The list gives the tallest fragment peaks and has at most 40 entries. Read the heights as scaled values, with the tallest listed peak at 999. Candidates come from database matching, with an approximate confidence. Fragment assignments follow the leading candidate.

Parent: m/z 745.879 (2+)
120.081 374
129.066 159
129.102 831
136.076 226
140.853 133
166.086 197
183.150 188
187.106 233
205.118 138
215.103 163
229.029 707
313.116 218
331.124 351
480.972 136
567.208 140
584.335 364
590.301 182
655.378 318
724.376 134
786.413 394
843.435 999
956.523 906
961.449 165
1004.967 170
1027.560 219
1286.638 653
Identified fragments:
mz,ion
205.118,y2
584.335,b6
655.378,b7
786.413,b8
843.435,b9
956.523,b10
1027.560,b11
1286.638,b14
187.106,y2-H2O
129.066,int AG
215.103,int DV
331.124,int AGSD
Interpretation: KADIGVAMGIAGSDVS - highly likely, 90%
Chemical formula: C62H107N17O23S
Calculated mass: 1489.7446 Da
Matched intensity: 56%
Backbone bonds with an ion: 7 of 15
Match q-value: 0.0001
Residues whose order the peaks leave open: K1-V6, G12-D14, V15-S16

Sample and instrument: Sample source (organism): Homo sapiens. Sample conditions: material: frontal cortex; clinical group: Alzheimer's disease. Digestion enzyme: Lys-N. Spectra were acquired by HCD fragmentation; the instrument was Orbitrap Eclipse.